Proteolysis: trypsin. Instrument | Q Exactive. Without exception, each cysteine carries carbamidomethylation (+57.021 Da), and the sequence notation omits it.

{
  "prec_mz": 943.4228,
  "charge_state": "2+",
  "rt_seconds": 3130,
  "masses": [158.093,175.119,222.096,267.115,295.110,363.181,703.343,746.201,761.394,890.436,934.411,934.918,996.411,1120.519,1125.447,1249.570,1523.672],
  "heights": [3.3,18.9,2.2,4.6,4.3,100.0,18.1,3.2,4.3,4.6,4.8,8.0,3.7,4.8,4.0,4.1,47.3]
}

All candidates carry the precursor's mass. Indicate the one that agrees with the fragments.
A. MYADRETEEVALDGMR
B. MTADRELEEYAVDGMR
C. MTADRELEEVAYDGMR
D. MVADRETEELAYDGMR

A

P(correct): 99%
Identified fragments:
y1: 175.119
y3: 363.181
y7: 761.394
y8: 890.436
y10: 1120.519
y11: 1249.570
y12^2+: 703.343
b2: 295.110
b8: 996.411
b9: 1125.447
b13: 1523.672
y1-NH3: 158.093
a2: 267.115
parent-H2O^2+: 934.411
parent-NH3^2+: 934.918